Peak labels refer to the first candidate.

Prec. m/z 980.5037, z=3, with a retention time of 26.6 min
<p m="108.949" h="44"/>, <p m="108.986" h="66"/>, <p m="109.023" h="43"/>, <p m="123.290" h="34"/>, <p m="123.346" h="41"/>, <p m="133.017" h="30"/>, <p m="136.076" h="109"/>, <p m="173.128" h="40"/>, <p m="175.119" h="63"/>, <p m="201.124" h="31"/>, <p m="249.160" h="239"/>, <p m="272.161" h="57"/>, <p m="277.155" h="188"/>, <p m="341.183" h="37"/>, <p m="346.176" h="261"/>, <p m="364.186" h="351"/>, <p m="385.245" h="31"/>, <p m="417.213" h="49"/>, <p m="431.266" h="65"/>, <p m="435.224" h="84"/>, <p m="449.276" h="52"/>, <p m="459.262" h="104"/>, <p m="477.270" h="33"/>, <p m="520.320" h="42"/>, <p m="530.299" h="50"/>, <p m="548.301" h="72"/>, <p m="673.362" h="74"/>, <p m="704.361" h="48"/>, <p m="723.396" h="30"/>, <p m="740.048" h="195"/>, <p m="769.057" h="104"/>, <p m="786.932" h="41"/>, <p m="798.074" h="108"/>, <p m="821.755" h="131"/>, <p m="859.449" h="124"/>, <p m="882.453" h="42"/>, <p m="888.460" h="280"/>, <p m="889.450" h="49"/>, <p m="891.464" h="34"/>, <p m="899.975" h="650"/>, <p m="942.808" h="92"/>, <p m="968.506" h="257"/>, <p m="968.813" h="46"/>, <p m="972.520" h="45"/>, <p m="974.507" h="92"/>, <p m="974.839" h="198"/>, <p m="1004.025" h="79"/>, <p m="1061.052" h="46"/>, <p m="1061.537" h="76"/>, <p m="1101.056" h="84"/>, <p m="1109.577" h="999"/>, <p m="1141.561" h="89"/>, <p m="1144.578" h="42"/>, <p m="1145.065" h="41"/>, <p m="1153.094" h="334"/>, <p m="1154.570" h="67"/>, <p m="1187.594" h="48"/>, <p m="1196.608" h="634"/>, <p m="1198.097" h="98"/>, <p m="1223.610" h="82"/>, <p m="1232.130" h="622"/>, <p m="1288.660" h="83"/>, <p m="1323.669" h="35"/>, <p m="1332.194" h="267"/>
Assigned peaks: y1 (175.119) | y12²⁺ (673.362) | y14²⁺ (786.932) | y16²⁺ (899.975) | y17²⁺ (968.506) | y18²⁺ (1004.025) | y19²⁺ (1061.052) | y20²⁺ (1109.577) | y21²⁺ (1153.094) | y22²⁺ (1196.608) | y23²⁺ (1232.130) | y24²⁺ (1288.660) | y24³⁺ (859.449) | y25²⁺ (1332.194) | y25³⁺ (888.460) | y26³⁺ (942.808) | b2 (277.155) | b3 (364.186) | b4 (477.270) | b5 (548.301) | b11 (1141.561) | y16-NH3²⁺ (891.464) | y20-NH3²⁺ (1101.056) | y21-NH3²⁺ (1144.578) | y22-H2O²⁺ (1187.594) | y23-NH3²⁺ (1223.610) | y25-NH3²⁺ (1323.669) | b3-H2O (346.176) | b4-H2O (459.262) | b5-H2O (530.299) | b7-H2O (704.361) | a2 (249.160) | a4 (449.276) | parent-H2O³⁺ (974.507) | parent-NH3³⁺ (974.839) | internal-SI-CO (173.128) | internal-SI (201.124) | internal-SIA (272.161) | internal-YSIA (435.224) | imm. Y (136.076)
Peptide call: LYSIASSPNAHPEQVHLCVGAVRYTAR - near certain
PTMs: none | Molecular formula: C129H203N39O38S | Mass error: +0.7 ppm | Explained intensity: 82% | From protein: assimilatory sulfite reductase (NADPH) (Amuc_0631, B2UPJ1) | Taxon: Akkermansia muciniphila | Precursor neutral mass: 2938.489 Da

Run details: Species: Akkermansia muciniphila ATCC BAA-835. Cleaved with trypsin. Setup: Orbitrap Exploris 480, HCD.